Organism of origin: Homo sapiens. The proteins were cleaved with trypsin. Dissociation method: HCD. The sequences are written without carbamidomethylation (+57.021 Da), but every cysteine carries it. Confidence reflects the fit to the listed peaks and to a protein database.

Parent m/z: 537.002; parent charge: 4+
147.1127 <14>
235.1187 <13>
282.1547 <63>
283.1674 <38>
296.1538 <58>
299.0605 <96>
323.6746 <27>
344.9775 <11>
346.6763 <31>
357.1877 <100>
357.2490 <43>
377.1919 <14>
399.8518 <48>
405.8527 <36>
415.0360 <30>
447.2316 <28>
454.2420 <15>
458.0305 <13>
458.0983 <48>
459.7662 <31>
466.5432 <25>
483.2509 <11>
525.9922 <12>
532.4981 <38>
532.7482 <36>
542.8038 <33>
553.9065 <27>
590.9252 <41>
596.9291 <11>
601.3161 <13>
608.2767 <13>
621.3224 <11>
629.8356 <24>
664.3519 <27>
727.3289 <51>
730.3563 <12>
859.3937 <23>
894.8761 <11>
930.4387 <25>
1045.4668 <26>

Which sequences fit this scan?
RAEPHTPSSHDAEEDEPLK (prob. 0.99)

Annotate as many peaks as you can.
* 147.1127 = y(1)
* 235.1187 = internal-PH
* 296.1538 = b(5)(2+)
* 346.6763 = b(6)(2+)
* 357.1877 = b(3)
* 357.2490 = y(3)
* 405.8527 = b(11)(3+)
* 454.2420 = b(4)
* 532.4981 = precursor-H2O(4+)
* 532.7482 = precursor-NH3(4+)
* 553.9065 = b(15)(3+)
* 596.9291 = b(16)(3+)
* 601.3161 = y(5)
* 608.2767 = b(11)(2+)
* 727.3289 = y(13)(2+)
* 730.3563 = y(6)
* 859.3937 = y(7)
* 894.8761 = b(16)(2+)
* 930.4387 = y(8)
* 1045.4668 = y(9)

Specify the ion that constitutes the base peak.
m/z 357.1877 = b(3); the first 3 residues (RAE), charge 1+.